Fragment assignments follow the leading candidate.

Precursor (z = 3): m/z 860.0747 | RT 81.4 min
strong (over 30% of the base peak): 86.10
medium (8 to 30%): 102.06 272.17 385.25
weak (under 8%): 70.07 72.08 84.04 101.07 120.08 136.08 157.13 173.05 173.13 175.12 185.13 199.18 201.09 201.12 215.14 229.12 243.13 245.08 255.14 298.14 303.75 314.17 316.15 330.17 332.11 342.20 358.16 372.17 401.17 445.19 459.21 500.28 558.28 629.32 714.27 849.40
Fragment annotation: 86.10: imm. L/I, 272.17: y2, 385.25: y3, 102.06: imm. E, 136.08: imm. Y, 243.13: int. EL, 629.32: y5, 500.28: y4, 70.07: imm. P, 201.12: b2, 229.12: int. LD, 175.12: y1, 84.04: imm. E-H2O, 314.17: int. IEA, 201.09: int. EA, 445.19: b4, 173.13: a2, 255.14: y2-NH3, 245.08: int. DE, 185.13: int. AL, 157.13: int. AL-CO, 401.17: int. LDGD, 332.11: int. SDE, 215.14: int. EL-CO, 358.16: int. DEL, 459.21: int. ELES, 330.17: int. LES, 342.20: int. LLD, 849.40: y7, 298.14: b3-H2O, 173.05: int. DG, 316.15: b3, 558.28: b5
Sequence: LSDELESEIEALLDGDGYEDLPR (prob. 90%)
Modified residues: none; Chemical formula: C110H172N26O45; Precursor mass error: +2.0 ppm; Bond coverage: 10 of 22; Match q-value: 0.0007; From protein: Phosphoglucosamine mutase (glmM, A0A3F3H258); Neutral mass: 2577.202 Da; Order taken from the database: L1-S2, E6-D16, G17-Y18

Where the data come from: The specimen is from Fructobacillus tropaeoli. Sample conditions: strain: CRL 2034; material: cell-free extract; medium: MRSf; time: 24 h growth; extract: size-exclusion chromatography selenium peak fraction, trypsin digest. Digest: trypsin. The measurements used Q Exactive HF as the mass spectrometer and HCD for fragmentation.